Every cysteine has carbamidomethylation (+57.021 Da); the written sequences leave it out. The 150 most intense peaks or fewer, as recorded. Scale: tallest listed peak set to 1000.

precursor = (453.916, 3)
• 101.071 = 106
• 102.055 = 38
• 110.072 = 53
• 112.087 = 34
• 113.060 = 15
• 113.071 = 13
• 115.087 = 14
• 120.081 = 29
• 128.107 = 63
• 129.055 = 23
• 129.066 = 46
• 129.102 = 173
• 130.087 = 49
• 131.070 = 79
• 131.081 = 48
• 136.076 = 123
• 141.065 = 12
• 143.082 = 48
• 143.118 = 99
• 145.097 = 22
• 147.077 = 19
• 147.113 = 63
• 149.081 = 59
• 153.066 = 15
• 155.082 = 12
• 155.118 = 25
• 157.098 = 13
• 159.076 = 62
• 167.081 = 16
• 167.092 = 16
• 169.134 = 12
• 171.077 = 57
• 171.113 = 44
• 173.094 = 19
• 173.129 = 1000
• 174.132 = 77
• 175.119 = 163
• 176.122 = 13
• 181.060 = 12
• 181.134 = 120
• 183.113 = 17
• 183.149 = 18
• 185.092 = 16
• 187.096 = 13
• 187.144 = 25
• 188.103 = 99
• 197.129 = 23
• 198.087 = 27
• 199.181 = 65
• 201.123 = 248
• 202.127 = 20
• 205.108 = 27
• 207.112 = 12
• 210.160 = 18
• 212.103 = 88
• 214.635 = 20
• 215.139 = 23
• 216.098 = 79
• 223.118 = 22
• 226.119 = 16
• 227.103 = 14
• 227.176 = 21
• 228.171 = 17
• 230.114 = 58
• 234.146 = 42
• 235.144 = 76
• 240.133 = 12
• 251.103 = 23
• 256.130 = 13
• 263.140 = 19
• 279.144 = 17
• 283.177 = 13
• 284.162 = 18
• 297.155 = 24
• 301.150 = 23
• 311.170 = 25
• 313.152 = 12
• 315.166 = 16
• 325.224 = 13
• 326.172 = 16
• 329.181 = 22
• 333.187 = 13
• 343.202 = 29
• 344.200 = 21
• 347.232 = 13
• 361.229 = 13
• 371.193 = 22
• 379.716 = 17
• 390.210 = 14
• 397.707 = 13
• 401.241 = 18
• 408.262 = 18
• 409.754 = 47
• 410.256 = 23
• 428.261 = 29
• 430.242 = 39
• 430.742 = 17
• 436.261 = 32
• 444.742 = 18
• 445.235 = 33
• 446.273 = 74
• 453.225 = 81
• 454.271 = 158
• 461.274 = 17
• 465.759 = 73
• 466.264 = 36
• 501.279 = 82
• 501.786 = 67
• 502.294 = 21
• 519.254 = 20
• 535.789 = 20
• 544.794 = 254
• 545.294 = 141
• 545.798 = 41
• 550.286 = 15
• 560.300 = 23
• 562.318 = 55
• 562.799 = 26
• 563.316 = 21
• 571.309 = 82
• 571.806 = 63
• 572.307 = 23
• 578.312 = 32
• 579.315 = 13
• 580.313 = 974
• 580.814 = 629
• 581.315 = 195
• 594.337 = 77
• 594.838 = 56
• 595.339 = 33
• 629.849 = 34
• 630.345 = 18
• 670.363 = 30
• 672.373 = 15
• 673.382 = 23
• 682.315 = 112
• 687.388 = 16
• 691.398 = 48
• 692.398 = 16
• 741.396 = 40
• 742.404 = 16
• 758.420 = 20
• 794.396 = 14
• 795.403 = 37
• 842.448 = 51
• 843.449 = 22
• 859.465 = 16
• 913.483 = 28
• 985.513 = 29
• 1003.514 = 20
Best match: TVASAATANEIRR
Reliability: 99%
Monoisotopic mass: 1358.7266 Da | Matched intensity: 59% | Cleavages seen: 9 of 12 | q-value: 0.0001 | Source protein: RalBP1-associated Eps domain-containing protein 1 (Reps1, O54916) | Protein positions: 258-270 | Protein's organism: Mus musculus | Measured neutral mass: 1358.726 Da
Fragment matches: 173.129: a2+, 580.313: y11++, 580.814: y11++ isotope, 544.794: y10++, 201.123: b2+, 581.315: y11++ 2nd isotope, 175.119: y1+, 545.294: y10++ isotope, 143.118: int VA-CO, 212.103: int ASA-H2O, 501.279: y9++, 571.309: y11-H2O++, 174.132: a2+ isotope, 465.759: y8++, 571.806: y11-H2O++ isotope, 159.076: int AS, 230.114: int ASA, 842.448: y7-NH3+, 131.081: int AS-CO, 143.082: int AA, 171.113: int VA, 545.798: y10++ 2nd isotope, 741.396: y6-NH3+, 430.242: y7++, 102.055: Imm-E, 466.264: y8++ isotope, 629.849: y12++, 112.087: Imm-R-NH3, 670.363: y5-NH3+, 913.483: y8-NH3+, 572.307: y11-H2O++ 2nd isotope, 301.150: int ASAA, 329.181: int VASA, 843.449: y7-NH3+ isotope, 145.097: int AT-CO, 344.200: y5++, 535.789: y10-H2O++, 758.420: y6+, 202.127: b2+ isotope, 173.094: int AT, 630.345: y12++ isotope, 430.742: y7++ isotope, 379.716: y6++, 183.113: b2-H2O+, 742.404: y6-NH3+ isotope, 315.166: int AATA, 687.388: y5+, 115.087: int AA-CO, 176.122: y1+ isotope, 155.082: int AT-H2O, 141.065: int AS-H2O

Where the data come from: organism=Mus musculus. The protease here was trypsin. For these measurements the instrument was Q Exactive and fragmentation was done by HCD.